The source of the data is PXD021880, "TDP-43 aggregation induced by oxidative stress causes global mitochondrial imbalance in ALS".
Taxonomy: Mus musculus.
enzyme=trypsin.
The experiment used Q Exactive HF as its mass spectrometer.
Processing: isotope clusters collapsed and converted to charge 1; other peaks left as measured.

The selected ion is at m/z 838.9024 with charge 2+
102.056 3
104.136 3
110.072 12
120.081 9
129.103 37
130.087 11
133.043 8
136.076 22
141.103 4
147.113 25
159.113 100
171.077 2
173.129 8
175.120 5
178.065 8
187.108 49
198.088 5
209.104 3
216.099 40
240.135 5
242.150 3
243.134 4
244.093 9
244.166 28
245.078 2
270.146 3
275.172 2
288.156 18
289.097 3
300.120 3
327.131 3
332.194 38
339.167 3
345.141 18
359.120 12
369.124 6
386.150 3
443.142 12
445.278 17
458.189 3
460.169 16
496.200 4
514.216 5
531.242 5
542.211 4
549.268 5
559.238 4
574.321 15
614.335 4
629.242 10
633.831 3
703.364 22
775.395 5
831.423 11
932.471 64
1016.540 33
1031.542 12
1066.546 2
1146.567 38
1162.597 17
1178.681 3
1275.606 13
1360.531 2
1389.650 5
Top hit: SVTNEDVTQEQ[Deamidated]LGGAK (confidence 99%)
Share of listed intensity explained: 72%; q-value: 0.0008; Neutral mass: 1675.790 Da
Peak labels: 159.11 a2 | 932.47 y9 | 187.11 b2 | 216.10 internal TN | 1146.57 y11 | 332.19 y4 | 129.10 y1-18 | 147.11 y1 | 703.36 y7 | 288.16 b3 | 345.14 internal TNE | 445.28 y5 | 460.17 internal TNED | 574.32 y6 | 1275.61 y12 | 359.12 internal NED | 1031.54 y10 | 130.09 y1-17 | 831.42 y8 | 629.24 b6-17 | 244.09 internal NE | 198.09 internal TN-18 | 514.22 b5-17 | 531.24 b5 | 1389.65 y13 | 243.13 internal Q[Deamidated]L | 270.15 b3-18 | 327.13 internal TNE-18 | 458.19 internal NEDV | 102.06 E immonium | 245.08 internal ED | 275.17 y3